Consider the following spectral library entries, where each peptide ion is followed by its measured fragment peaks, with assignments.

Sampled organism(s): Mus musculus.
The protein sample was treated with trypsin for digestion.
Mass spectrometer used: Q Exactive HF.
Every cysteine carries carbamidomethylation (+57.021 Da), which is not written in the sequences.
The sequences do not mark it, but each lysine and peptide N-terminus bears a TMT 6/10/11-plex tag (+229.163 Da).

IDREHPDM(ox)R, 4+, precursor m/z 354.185
100.088;7
102.056;10 <E immonium>
110.072;100 <H immonium>
112.087;16 <R-NH3 immonium>
113.071;5
114.103;4
115.087;13
116.071;9
120.081;17
157.109;7 <y1-H2O>
158.093;19 <y1-NH3>
167.082;7
173.150;4
175.119;50 <y1>
176.160;4
185.092;19
199.653;6
213.087;10
221.104;7
230.171;36 <intact tag>
235.622;31 <y4-CH4SO(2+)>
237.099;6
241.130;6
246.161;8
247.197;7
258.156;94 <y2-CH4SO>
258.677;10
267.621;6 <y4(2+)>
278.832;5
284.835;49
286.152;4
287.125;13
293.698;9
294.669;7
300.705;19
304.162;5
307.695;40 <b3(2+)>
315.259;6 <a1>
322.155;11 <y2>
343.254;9 <b1>
344.213;6
358.219;49
359.242;5
366.141;7
372.217;22 <b4(2+)>
373.184;62 <y3-CH4SO>
376.276;24
395.215;6
418.235;7
426.749;55
437.182;8 <y3>
440.746;20 <b5(2+)>
458.282;21 <b2>
470.237;11 <y4-CH4SO>
474.268;8
475.308;10
475.346;10
487.206;6
510.243;6
597.355;6 <b3-NH3>
695.365;6
697.377;4
726.404;6 <b4-NH3>
743.429;6 <b4>
Chance of being right: 99%

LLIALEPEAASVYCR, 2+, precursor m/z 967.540
100.113;5
101.072;4
102.056;3 <E immonium>
110.072;16
120.081;16
136.076;10 <Y immonium>
138.055;4
158.093;3 <y1-NH3>
169.098;4
169.134;3
173.150;5
175.119;14 <y1>
175.157;4
176.160;5
181.097;4
183.149;6
185.093;4
186.153;4
188.160;8
197.129;4
199.145;4
211.145;3
213.088;5
227.103;10 <internal EP>
230.171;100 <intact tag>
248.181;7
273.213;4
298.140;8 <internal PEA>
301.208;4
315.260;21 <a1>
318.124;6 <y2-NH3>
326.171;3
331.218;4
343.255;46 <b1>
345.198;5
369.177;6 <internal PEAA>
376.276;23
386.260;3
428.344;6 <a2>
430.287;4
456.339;38 <b2>
463.308;3
473.329;3
481.186;4 <y3-NH3>
498.214;3 <y3>
499.346;4
541.429;4 <a3>
547.342;4
569.424;19 <b3>
600.394;4
601.398;4
640.462;19 <b4>
666.379;3
714.480;3
746.440;3
753.547;8 <b5>
826.390;8 <y7>
882.589;12 <b6>
1052.485;19 <y9>
1181.524;3 <y10>
1294.611;4 <y11>
1365.645;7 <y12>
1478.736;5 <y13>
1591.821;4 <y14>
Chance of being right: 99%

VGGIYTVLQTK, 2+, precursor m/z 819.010
101.071;2 <Q immonium>
104.053;2
110.072;5
120.081;8
136.076;5 <Y immonium>
173.150;5
175.119;3
175.156;3
176.160;6
186.153;5
188.160;7
201.123;2 <internal TV>
229.167;3
230.171;100 <intact tag>
248.181;6
300.119;2
301.244;13 <a1>
313.245;2
315.260;3
329.239;13 <b1>
343.255;5
376.276;27 <y1>
377.240;5
386.260;6 <b2>
415.288;3 <a3>
443.282;17 <b3>
447.313;2
477.324;16 <y2>
528.372;13 <a4>
556.367;14 <b4>
565.320;7
573.303;2
587.371;2 <y3-H2O>
588.358;3 <y3-NH3>
591.369;5
605.384;10 <y3>
618.379;3
636.397;3
646.378;2 <y10-NH3(2+)>
655.331;2
664.387;12
691.438;4 <a5>
701.414;3 <b5-H2O>
718.469;12 <y4>
719.425;13 <b5>
776.449;3
792.485;4
802.470;5 <b6-H2O>
876.466;4
891.553;4 <a7>
901.539;4 <b7-H2O>
918.581;4 <y6>
919.546;9 <b7>
963.508;3
1032.632;8 <b8>
1049.655;2
1060.497;3
1061.487;3
1081.648;5 <y7>
1151.559;3
1160.695;3 <b9>
1308.781;4 <y10>
1478.875;3
1479.883;5
Chance of being right: 99%

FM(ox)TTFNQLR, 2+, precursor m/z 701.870
101.072;4 <Q immonium>
110.072;12
112.087;3 <R-NH3 immonium>
115.087;3
116.071;3
120.081;16 <F immonium>
136.076;5
158.093;8 <y1-NH3>
173.150;4
175.119;28 <y1>
175.156;4
176.160;7
185.093;3
186.153;5
188.160;10
229.166;4
230.170;100 <intact tag>
248.181;4
262.119;3
282.145;3
315.260;9
332.160;6
343.254;17
349.244;36 <a1>
376.276;18
377.238;7 <b1>
401.218;3
424.775;3
429.214;7
432.245;12
442.323;5
473.329;3
489.360;4
499.343;4
500.288;5
500.348;6
517.337;3
528.282;5
543.390;4
545.327;5
561.324;3 <b3-CH4SO>
570.382;6
571.385;13
588.312;3
605.343;4
642.363;5
662.370;9 <b4-CH4SO>
669.872;21 <precursor-CH4SO(2+)>
677.372;5 <y5>
684.389;4
684.470;5
685.368;7
691.397;3
778.421;14 <y6>
809.443;4 <b5-CH4SO>
833.425;3
858.525;8
879.470;4 <y7>
887.437;4
923.481;6 <b6-CH4SO>
962.506;8 <y8-CH4SO>
1109.579;4
1180.611;7
1181.613;15
Chance of being right: 90%